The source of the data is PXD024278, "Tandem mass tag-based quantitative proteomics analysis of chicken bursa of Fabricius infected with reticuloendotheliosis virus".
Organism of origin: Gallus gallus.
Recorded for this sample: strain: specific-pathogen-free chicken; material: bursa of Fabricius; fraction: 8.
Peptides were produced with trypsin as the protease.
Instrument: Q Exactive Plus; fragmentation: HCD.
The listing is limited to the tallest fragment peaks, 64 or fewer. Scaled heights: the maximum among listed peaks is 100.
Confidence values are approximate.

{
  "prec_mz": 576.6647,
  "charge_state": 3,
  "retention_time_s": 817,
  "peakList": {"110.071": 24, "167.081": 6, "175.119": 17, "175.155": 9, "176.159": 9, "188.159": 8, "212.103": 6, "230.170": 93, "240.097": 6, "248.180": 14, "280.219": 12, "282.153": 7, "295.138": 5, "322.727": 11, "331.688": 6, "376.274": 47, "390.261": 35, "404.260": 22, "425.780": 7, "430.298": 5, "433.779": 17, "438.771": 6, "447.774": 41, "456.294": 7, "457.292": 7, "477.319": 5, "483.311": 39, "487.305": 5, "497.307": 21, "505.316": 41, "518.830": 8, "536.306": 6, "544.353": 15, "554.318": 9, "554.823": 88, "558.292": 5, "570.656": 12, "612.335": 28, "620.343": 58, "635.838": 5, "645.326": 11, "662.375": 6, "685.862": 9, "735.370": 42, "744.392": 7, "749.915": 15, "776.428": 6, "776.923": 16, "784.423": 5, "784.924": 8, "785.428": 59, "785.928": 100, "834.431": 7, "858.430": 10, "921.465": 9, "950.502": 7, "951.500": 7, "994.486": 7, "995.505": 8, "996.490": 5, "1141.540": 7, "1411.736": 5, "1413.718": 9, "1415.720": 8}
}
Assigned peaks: y1 at 376.274, y2 at 505.316, y3 at 620.343, y4 at 735.370, y5 at 834.431, y6 at 921.465, b2++ at 322.727, b3++ at 404.260, b4++ at 447.774, b5++ at 497.307, b6++ at 554.823, b7++ at 612.335, y2-H2O at 487.305, b4-H2O++ at 438.771, prec-H2O+++ at 570.656, whole tag at 230.170
Leading candidate: [+229.1629]-K[+229.1629]GYSVN[+0.9840]DEK[+229.1629], 99%
Mods: a TMT 6/10/11-plex tag on the N-terminus, a TMT 6/10/11-plex tag on K1, deamidation on N6 and a TMT 6/10/11-plex tag on K9; Calculated mass: 1726.9710 Da; Matched intensity: 46%; From protein: Brain acid soluble protein 1 homolog (BASP1, P23614); Protein's organism: Gallus gallus